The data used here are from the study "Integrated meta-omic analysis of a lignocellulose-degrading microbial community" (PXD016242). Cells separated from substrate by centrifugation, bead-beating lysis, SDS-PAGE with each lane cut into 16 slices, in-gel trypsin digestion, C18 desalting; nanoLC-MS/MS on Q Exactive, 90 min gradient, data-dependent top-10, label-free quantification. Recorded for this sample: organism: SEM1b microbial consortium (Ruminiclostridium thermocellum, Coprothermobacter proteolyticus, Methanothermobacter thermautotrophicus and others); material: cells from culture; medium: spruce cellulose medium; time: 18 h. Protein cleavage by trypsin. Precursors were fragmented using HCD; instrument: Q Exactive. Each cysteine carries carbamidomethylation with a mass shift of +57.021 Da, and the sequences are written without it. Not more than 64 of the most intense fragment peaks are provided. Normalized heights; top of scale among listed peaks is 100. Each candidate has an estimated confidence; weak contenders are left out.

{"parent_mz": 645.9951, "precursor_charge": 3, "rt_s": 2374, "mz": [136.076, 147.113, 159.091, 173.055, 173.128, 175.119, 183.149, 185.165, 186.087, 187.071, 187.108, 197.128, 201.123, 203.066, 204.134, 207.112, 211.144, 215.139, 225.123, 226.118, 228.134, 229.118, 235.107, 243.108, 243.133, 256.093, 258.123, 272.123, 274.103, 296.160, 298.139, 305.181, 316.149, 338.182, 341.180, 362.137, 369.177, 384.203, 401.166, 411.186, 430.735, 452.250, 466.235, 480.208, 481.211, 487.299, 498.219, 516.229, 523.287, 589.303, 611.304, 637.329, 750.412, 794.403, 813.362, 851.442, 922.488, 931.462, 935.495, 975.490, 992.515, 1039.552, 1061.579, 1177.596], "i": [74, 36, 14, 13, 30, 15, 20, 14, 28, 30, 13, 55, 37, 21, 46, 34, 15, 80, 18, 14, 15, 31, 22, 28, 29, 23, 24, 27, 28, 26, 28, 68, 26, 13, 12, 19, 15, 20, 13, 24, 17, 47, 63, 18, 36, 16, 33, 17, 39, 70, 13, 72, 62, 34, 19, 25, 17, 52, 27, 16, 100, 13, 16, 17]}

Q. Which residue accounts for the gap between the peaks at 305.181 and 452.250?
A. The separation is 147.069, consistent with phenylalanine (F) at residue mass 147.068.

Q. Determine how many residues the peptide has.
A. 19 residues.

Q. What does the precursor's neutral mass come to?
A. 1934.963 Da, i.e. (m/z − 1.00728) × 3.

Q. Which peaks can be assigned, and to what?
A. [(147.113, "y1"), (204.134, "y2"), (305.181, "y3"), (452.250, "y4"), (523.287, "y5"), (637.329, "y6"), (750.412, "y7"), (935.495, "y9"), (992.515, "y10"), (243.133, "b2"), (516.229, "b5"), (187.108, "y2-17"), (430.735, "y8-18^2+"), (975.490, "y10-17"), (225.123, "b2-18"), (296.160, "b3-18"), (411.186, "b4-18"), (498.219, "b5-18"), (611.304, "b6-18"), (813.362, "b8-18"), (215.139, "a2"), (173.128, "int SI-28"), (186.087, "int GQ"), (187.071, "int AD"), (201.123, "int SI"), (203.066, "int DS"), (228.134, "int LN"), (229.118, "int ID"), (243.108, "int GGQ"), (256.093, "int ADS-18"), (274.103, "int ADS"), (298.139, "int DSI-18"), (316.149, "int DSI")]

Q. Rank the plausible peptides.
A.
  EIADSIDSIGGQLNAFTGK (confidence 99%)

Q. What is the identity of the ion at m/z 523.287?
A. The signal at m/z 523.287 is annotated y5: the last 5 residues (AFTGK), charge 1+.

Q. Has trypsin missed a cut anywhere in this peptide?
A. No missed cleavages.